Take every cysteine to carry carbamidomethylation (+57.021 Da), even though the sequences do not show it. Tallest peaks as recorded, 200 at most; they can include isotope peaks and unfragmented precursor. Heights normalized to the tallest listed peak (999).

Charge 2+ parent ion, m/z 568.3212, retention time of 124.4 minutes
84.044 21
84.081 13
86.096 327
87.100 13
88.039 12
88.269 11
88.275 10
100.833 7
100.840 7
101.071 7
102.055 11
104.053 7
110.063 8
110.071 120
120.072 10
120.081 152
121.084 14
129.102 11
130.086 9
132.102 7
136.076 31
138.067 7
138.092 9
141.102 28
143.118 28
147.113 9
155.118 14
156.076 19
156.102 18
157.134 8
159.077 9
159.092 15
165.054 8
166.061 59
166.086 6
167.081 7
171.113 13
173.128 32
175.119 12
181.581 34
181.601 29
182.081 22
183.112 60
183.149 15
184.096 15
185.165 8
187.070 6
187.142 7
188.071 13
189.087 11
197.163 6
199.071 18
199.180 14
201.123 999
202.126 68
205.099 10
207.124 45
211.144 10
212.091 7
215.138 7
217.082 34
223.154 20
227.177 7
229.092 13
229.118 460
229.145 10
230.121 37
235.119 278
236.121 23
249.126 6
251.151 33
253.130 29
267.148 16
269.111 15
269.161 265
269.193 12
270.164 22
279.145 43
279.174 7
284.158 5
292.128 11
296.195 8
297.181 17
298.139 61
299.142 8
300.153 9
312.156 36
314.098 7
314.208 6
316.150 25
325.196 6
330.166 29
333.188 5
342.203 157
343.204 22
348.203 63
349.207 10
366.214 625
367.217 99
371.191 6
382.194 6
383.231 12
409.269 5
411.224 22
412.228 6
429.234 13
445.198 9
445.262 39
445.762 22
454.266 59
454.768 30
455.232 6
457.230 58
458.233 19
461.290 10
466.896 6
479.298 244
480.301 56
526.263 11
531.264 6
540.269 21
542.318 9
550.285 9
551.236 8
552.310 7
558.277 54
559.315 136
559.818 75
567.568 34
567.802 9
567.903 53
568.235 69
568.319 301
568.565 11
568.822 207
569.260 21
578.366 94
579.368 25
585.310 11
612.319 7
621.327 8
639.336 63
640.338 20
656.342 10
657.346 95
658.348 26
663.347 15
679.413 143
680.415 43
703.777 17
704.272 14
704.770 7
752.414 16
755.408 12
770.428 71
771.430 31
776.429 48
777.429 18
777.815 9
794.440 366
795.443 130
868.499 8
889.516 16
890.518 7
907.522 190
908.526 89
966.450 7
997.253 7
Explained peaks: y1 +L 132.102, y2 +H 269.161, y3 +P 366.214, y4 +L 479.298, y5 +V 578.366, y6 +T 679.413, y7 +D 794.440, y8 +L 907.522, y8++ 454.266, b2 +DL 229.118, b3 +L 342.203, b4 +D 457.230, b5 +T 558.277, b6 +V 657.346, b7 +L 770.428, y2-H2O 251.151, y3-H2O 348.203, y4-H2O 461.290, y7-H2O 776.429, y8-H2O 889.516, y8-H2O++ 445.262, b5-H2O 540.269, b6-H2O 639.336, b7-H2O 752.414, a1 88.039, a2 201.123, a3 314.208, a4 429.234, parent-H2O++ 559.315, parent++ 568.319, internal LP-CO 183.149, internal DT-CO 189.087, internal DT-H2O 199.071, internal LL-CO 199.180, internal PH-CO 207.124, internal LP 211.144, internal DT 217.082, internal LL 227.177, internal PH 235.119, internal DTV-H2O 298.139, internal LDT-H2O 312.156, internal DTV 316.150, internal LDT 330.166, imm L/I 86.096, imm H 110.071, imm L/I 13C 87.100, a2 13C 202.126, b2 13C 230.121, internal PH 13C 236.121, y2 13C 270.164, internal DTV-H2O 13C 299.142, b3 13C 343.204, y3-H2O 13C 349.207, y3 13C 367.217, y8-H2O++ 13C 445.762, y8++ 13C 454.768, b4 13C 458.233, y4 13C 480.301, parent-H2O++ 13C 559.818, parent++ 13C 568.822, y5 13C 579.368, b6-H2O 13C 640.338, b6 13C 658.348, y6 13C 680.415, b7 13C 771.430, y7-H2O 13C 777.429, y7 13C 795.443, y8-H2O 13C 890.518, y8 13C 908.526
Potential peptides:
* DLLDTVLPHL | 99%
Modified residues: none
Elemental formula: C52H86N12O16
Theoretical neutral mass: 1134.6285 Da
Cleavages seen: 8 of 9
From protein: Cullin-associated NEDD8-dissociated protein 1 (CAND1, Q86VP6)
Species: Homo sapiens
Peptide ends: one end was not made by the enzyme

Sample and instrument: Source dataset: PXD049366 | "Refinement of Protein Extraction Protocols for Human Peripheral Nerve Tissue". The sample derives from Homo sapiens. Sample details: material: sural nerve tissue, fresh frozen; extract: RIPA buffer then 8 M urea, Bullet Blender; dose: 4700 µg tissue. Protease: trypsin. Mass spectrometer Orbitrap Eclipse, fragmentation HCD.